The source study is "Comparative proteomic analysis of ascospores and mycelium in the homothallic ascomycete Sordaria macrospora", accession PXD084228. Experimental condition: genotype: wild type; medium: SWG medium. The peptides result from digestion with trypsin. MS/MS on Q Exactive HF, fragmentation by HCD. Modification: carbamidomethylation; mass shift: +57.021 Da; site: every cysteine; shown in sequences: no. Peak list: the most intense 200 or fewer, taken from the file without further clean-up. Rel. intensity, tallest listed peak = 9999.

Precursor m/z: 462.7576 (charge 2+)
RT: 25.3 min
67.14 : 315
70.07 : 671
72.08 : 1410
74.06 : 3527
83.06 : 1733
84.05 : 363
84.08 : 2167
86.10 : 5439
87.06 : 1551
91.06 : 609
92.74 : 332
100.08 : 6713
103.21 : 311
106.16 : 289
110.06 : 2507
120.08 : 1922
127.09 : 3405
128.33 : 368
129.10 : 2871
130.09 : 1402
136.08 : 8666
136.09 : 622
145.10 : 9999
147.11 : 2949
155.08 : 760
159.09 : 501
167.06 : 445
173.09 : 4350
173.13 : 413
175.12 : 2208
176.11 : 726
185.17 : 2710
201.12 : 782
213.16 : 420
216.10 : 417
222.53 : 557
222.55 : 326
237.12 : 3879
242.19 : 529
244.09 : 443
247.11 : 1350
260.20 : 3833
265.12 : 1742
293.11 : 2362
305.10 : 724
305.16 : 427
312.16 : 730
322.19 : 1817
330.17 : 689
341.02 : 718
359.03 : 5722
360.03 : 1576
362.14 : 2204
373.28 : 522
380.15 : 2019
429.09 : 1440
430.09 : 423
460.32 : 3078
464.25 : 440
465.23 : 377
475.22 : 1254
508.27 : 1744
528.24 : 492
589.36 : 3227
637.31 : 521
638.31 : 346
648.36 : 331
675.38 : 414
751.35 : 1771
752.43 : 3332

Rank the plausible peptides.
ATYESILK, 99%

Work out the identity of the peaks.
- 147.11: y1
- 260.20: y2
- 373.28: y3
- 460.32: y4
- 589.36: y5
- 752.43: y6
- 173.09: b2
- 129.10: y1-H2O
- 130.09: y1-NH3
- 242.19: y2-H2O
- 155.08: b2-H2O
- 145.10: a2
- 312.16: internal-ESI-H2O
- 330.17: internal-ESI
- 362.14: internal-YES-H2O
- 380.15: internal-YES
- 74.06: imm T
- 84.05: imm E-H2O
- 84.08: imm K-NH3
- 86.10: imm L/I
- 136.08: imm Y

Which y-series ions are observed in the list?
y1, y2, y3, y4, y5 and y6.